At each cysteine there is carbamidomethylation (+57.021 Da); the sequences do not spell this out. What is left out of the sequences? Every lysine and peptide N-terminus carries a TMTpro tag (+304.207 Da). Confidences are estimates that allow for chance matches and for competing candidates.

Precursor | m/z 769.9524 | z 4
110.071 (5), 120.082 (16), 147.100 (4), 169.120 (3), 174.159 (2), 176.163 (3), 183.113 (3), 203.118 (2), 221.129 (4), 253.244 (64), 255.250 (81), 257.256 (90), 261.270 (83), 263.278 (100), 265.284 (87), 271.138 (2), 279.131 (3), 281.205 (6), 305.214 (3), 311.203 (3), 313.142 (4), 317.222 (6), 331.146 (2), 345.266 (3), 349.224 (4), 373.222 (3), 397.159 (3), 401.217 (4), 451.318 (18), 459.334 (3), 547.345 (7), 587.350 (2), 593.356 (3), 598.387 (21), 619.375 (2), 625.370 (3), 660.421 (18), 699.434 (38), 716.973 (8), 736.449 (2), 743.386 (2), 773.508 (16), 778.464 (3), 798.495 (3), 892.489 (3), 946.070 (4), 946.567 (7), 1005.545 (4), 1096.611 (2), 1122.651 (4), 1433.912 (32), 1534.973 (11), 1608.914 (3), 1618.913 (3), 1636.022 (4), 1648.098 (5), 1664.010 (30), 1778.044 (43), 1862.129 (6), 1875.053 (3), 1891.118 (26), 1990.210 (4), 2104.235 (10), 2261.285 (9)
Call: LELLIDKTENLVDSSVTFK
Chance of being right: 0.99
Monoisotopic mass: 3075.7889 Da | Backbone bonds with an ion: 13 of 18 | Protein match: Vesicle-associated membrane protein 7 (Vamp7, G3HV80) | Measured neutral mass: 3075.780 Da
Peak assignments:
451.318  y1
598.387  y2
699.434  y3
798.495  y4
547.345  b2
660.421  b3
773.508  b4
1433.912  b7
1534.973  b8
1664.010  b9
1778.044  b10
1891.118  b11
946.070  b11²⁺
1990.210  b12
2261.285  b15-H2O
1636.022  a9
120.082  imm F
305.214  intact tag
946.567  b11²⁺+i

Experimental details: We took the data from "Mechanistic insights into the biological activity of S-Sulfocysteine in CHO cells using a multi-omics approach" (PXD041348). Source organism: Cricetulus griseus. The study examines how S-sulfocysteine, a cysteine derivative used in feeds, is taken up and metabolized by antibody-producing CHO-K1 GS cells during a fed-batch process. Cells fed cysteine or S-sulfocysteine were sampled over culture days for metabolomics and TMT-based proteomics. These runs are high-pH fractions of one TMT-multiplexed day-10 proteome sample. Recorded for this sample: run type: fraction series; strain: CHO-K1 GS; material: cells; extract: tryptic peptides, high pH reversed-phase fraction; fraction: fraction 4. Peptides were produced with trypsin as the protease. Which instrument? timsTOF Pro.